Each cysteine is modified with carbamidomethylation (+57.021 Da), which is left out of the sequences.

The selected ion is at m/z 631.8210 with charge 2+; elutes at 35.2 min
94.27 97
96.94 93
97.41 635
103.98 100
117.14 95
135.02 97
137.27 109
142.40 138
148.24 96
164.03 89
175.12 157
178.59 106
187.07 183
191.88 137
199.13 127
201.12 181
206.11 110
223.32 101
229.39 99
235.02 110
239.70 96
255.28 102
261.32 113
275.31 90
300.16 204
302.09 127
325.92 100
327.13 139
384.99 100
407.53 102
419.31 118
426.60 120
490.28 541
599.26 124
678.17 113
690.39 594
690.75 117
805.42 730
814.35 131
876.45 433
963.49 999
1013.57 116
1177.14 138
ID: DAISAN(deam)SIPAFR (0.99)
Molecular formula: C55H87N15O19; Error: -2.2 ppm; Cleavages seen: 7 of 11; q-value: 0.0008; Measured neutral mass: 1261.627 Da
Peak identities:
94.27 97 ?
96.94 93 ?
97.41 635 ?
103.98 100 ?
117.14 95 ?
135.02 97 ?
137.27 109 ?
142.40 138 ?
148.24 96 ?
164.03 89 ?
175.12 157 y1
178.59 106 ?
187.07 183 b2
191.88 137 ?
199.13 127 ?
201.12 181 int IS
206.11 110 ?
223.32 101 ?
229.39 99 ?
235.02 110 ?
239.70 96 ?
255.28 102 ?
261.32 113 ?
275.31 90 ?
300.16 204 b3
302.09 127 ?
325.92 100 ?
327.13 139 ?
384.99 100 ?
407.53 102 ?
419.31 118 ?
426.60 120 ?
490.28 541 y4
599.26 124 ?
678.17 113 ?
690.39 594 y6
690.75 117 ?
805.42 730 y7
814.35 131 ?
876.45 433 y8
963.49 999 y9
1013.57 116 ?
1177.14 138 ?

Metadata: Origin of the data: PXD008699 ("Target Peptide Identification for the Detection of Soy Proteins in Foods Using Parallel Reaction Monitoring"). The sample derives from Glycine max. Soy ingredients extracted in 50 mM Tris-HCl pH 8.6 with 6 M urea, 20 mM DTT, 1% PVPP; in-solution trypsin digestion, C18 spin column cleanup; LC-MS/MS top 10 data-dependent acquisition on Q Exactive Plus Orbitrap. The peptides result from digestion with trypsin. These are HCD spectra.